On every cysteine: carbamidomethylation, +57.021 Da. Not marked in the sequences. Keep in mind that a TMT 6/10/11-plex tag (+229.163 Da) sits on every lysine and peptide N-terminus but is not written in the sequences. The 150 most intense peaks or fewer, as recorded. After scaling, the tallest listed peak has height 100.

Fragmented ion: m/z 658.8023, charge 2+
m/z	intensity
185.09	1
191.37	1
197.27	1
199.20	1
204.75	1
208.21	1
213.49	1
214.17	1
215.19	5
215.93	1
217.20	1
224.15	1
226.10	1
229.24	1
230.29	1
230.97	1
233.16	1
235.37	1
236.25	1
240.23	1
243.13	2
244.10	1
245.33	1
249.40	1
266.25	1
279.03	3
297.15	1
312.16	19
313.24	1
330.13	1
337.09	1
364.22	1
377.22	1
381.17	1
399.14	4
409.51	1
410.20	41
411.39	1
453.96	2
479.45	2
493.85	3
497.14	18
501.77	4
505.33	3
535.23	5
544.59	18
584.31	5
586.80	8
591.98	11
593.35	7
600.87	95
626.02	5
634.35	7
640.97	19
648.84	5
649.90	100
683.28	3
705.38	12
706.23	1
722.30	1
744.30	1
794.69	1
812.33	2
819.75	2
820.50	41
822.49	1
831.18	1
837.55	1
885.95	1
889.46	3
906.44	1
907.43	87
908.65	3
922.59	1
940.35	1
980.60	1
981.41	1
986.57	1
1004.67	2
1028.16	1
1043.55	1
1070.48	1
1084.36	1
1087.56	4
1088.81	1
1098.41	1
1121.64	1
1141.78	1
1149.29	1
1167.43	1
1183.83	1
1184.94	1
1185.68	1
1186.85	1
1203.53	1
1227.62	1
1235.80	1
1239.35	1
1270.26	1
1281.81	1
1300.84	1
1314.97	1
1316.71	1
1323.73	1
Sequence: FQEADSPT[+79.9663]L
How sure: 98%
Competing matches: -
Formula: C52[13C]4H87N11[15N]O22P
Precursor error: +0.0 ppm
Bond coverage: 5 of 8
Protein match: Integrin beta-7 (ITGB7, P26010)
Protein positions: 790-798
Species: Homo sapiens
Neutral mass: 1315.590 Da
Order taken from the database: F1-Q2, P7-L9
Assignments: 410.20 is y3, 497.14 is y4, 683.28 is y6, 505.33 is b2, 634.35 is b3, 705.38 is b4, 820.50 is b5, 907.43 is b6, 215.19 is y2-H3PO4, 312.16 is y3-H3PO4, 399.14 is y4-H3PO4, 889.46 is b6-H2O, 1087.56 is b8-H3PO4, 649.90 is precursor-H2O²⁺, 411.39 is y3 isotope, 706.23 is b4 isotope

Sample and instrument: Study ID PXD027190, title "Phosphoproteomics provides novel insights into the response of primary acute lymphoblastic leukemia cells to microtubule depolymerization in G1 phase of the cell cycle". Sample: Homo sapiens. Experimental condition: strain: ALL-5 primary acute lymphoblastic leukemia cells; material: cells (G1 phase, elutriated); health: acute lymphoblastic leukemia; medium: Iscove's Modified Dulbecco's Medium with supplements; extract: phosphopeptide enriched (TiO2 and Fe-NTA). Digestion enzyme: trypsin. These spectra were measured on Orbitrap Fusion Lumos. Fragments were measured at unit resolution, so match them within 0.5 m/z.